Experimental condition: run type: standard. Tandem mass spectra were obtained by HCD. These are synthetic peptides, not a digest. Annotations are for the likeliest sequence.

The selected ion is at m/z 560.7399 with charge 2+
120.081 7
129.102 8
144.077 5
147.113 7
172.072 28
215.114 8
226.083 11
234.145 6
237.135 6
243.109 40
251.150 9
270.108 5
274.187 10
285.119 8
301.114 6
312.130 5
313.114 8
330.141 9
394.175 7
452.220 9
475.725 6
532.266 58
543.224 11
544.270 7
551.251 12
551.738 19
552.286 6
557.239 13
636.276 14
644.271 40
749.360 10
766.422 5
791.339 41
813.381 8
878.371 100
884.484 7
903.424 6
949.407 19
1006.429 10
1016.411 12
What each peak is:
y1	147.113
y2	234.145
y3	394.175
y4	557.239
y5	644.271
y6	791.339
y7	878.371
y8	949.407
y9	1006.429
b2	172.072
b3	243.109
b4	330.141
y1-H2O	129.102
b3-NH3	226.083
b4-H2O	312.130
b4-NH3	313.114
a2	144.077
a3	215.114
precursor-H2O++	551.738
F immonium	120.081
Possible identities:
  NGASFSYC(cam)SK (confidence 0.99)
Chemical formula: C47H69N13O17S; Intensity explained: 65%; Bond coverage: 9 of 9; Observed mass: 1119.465 Da